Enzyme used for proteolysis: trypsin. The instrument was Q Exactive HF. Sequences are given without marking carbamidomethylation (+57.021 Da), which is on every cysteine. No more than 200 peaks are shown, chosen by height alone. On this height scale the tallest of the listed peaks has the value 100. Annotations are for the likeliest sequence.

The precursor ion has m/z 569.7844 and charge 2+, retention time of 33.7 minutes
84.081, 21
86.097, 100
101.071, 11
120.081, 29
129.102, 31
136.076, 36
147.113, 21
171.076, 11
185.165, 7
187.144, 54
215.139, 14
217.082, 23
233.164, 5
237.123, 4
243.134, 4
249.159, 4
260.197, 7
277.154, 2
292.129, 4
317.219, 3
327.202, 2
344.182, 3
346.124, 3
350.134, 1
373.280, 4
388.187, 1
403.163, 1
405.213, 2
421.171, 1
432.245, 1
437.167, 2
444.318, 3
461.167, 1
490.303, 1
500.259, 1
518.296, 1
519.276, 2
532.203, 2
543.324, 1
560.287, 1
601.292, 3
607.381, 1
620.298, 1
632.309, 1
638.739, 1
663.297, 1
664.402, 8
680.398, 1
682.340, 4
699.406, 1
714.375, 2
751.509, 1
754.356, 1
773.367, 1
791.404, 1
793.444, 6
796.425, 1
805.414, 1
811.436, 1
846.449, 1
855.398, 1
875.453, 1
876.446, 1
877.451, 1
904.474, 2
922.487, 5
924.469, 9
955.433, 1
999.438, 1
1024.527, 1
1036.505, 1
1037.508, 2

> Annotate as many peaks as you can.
{"86.097": "imm(L/I)", "136.076": "imm(Y)", "129.102": "y1-H2O", "217.082": "b2", "147.113": "y1", "84.081": "imm(K-NH3)", "664.402": "y6", "260.197": "y2", "793.444": "y7", "922.487": "y8", "292.129": "int(GYA)", "373.280": "y3", "346.124": "b3", "444.318": "y4", "1037.508": "y9", "405.213": "int(GYAL)", "904.474": "y8-H2O", "350.134": "int(EGY)", "421.171": "int(EGYA)", "607.381": "y5"}

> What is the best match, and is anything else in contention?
{"TDEEGYALLK": "99%"}